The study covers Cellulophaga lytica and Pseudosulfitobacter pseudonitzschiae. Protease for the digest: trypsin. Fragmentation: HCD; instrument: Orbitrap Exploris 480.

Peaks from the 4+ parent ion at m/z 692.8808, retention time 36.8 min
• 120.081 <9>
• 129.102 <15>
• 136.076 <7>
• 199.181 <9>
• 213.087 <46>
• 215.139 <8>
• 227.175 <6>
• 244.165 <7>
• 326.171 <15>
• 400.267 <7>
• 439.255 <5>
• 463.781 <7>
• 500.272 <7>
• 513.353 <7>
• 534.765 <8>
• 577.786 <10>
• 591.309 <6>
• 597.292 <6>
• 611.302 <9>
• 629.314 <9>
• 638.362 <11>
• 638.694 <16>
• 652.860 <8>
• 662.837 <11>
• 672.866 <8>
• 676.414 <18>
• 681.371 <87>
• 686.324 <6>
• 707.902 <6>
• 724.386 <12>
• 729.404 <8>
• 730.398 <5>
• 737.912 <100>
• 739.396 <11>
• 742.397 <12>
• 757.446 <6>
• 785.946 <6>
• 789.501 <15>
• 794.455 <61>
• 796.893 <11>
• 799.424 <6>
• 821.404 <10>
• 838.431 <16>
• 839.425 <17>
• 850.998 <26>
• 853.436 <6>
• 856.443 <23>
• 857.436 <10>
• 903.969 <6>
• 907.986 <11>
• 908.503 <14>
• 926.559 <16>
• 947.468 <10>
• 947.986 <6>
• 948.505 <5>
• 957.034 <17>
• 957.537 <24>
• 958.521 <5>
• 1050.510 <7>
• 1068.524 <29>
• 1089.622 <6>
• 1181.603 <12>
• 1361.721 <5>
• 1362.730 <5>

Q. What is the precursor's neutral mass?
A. Multiplying (m/z − 1.00728) by 4 gives a neutral mass of 2767.494 Da.

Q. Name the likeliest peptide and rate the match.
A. ELKEEINPDIILGNTYHLYLRPK, high, 99%

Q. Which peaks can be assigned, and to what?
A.
y1-H2O: 129.102
immonium Y: 136.076
internal-II-CO: 199.181
internal-PD: 213.087
a2: 215.139
internal-II: 227.175
y2: 244.165
internal-PDI: 326.171
y3: 400.267
internal-PDII: 439.255
y7²⁺: 463.781
b4: 500.272
y4: 513.353
b9²⁺: 534.765
b10²⁺: 591.309
b5-H2O: 611.302
b5: 629.314
y16³⁺: 638.362
y16³⁺ isotope: 638.694
y10²⁺: 652.860
y11-NH3²⁺: 672.866
y5: 676.414
y11²⁺: 681.371
b6-H2O: 724.386
y12-NH3²⁺: 729.404
y12²⁺: 737.912
b6: 742.397
y13-NH3²⁺: 785.946
y6: 789.501
y13²⁺: 794.455
b7-H2O: 838.431
b7-NH3: 839.425
y14²⁺: 850.998
b7: 856.443
y15²⁺: 908.503
y7: 926.559
y16²⁺: 957.034
y16²⁺ isotope: 957.537
b9-H2O: 1050.510
b9: 1068.524
y8: 1089.622
b10: 1181.603
y11: 1361.721
y11 isotope: 1362.730